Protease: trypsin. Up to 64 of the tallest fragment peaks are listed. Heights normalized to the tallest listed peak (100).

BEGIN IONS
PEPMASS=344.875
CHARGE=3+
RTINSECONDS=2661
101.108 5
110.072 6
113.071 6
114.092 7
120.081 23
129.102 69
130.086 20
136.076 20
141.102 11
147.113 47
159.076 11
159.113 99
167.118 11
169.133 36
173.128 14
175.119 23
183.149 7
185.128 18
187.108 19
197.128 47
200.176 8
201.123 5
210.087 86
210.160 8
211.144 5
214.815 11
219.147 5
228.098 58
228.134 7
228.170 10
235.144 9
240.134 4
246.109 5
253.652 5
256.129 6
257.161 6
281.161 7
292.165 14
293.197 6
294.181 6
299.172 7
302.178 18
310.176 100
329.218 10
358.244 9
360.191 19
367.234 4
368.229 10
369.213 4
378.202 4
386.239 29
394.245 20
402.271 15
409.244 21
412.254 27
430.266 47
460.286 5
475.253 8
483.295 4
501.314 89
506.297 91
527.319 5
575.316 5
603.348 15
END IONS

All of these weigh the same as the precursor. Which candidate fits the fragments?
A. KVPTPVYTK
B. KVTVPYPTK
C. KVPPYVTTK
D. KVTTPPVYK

The answer is D, KVTTPPVYK. b and y ions matched to peaks: 2 for A, 3 for B, 2 for C and 11 for D.

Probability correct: 0.99
Fragment ions:
  147.113 y1
  310.176 y2
  409.244 y3
  506.297 y4
  253.652 y4^2
  603.348 y5
  302.178 y5^2
  228.170 b2
  329.218 b3
  430.266 b4
  527.319 b5
  129.102 y1-18
  130.086 y1-17
  292.165 y2-18
  210.160 b2-18
  211.144 b2-17
  412.254 b4-18
  101.108 a1
  200.176 a2
  402.271 a4
  294.181 internal PPV
  360.191 internal PVY
  136.076 imm(Y)